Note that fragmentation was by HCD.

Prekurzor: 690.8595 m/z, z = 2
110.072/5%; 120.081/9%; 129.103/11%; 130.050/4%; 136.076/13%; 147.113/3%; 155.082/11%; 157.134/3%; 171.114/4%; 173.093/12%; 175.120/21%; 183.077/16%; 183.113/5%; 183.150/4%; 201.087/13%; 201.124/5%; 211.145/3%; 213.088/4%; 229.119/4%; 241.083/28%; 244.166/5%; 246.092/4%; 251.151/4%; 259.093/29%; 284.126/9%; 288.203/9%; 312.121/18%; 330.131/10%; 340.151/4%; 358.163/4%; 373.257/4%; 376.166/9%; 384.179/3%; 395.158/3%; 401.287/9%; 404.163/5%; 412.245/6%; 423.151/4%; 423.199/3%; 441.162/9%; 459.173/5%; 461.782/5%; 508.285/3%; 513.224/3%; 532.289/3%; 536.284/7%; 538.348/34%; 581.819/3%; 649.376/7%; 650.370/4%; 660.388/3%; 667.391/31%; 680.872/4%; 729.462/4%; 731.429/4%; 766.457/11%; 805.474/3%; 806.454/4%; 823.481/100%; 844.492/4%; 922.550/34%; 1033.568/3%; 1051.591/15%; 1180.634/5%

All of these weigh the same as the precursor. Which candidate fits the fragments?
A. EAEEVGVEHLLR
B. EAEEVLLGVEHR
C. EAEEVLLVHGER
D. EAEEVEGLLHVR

It is A, EAEEVGVEHLLR. Matched b and y ions: 15 for A, 10 for B, 10 for C and 10 for D.

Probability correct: 99%
Marked peaks:
- 110.072: immonium H
- 173.093: a2
- 175.120: y1
- 183.077: b2-H2O
- 201.087: b2
- 201.124: internal EV-CO
- 229.119: internal EV
- 241.083: internal EE-H2O
- 251.151: internal HL
- 259.093: internal EE
- 288.203: y2
- 312.121: b3-H2O
- 330.131: b3
- 340.151: internal EEV-H2O
- 358.163: internal EEV
- 401.287: y3
- 412.245: y7 2+
- 423.199: internal GVEH
- 441.162: b4-H2O
- 459.173: b4
- 461.782: y8 2+
- 538.348: y4
- 581.819: y10-H2O 2+
- 649.376: y5-H2O
- 650.370: y5-NH3
- 667.391: y5
- 766.457: y6
- 805.474: y7-H2O
- 806.454: y7-NH3
- 823.481: y7
- 922.550: y8
- 1051.591: y9
- 1180.634: y10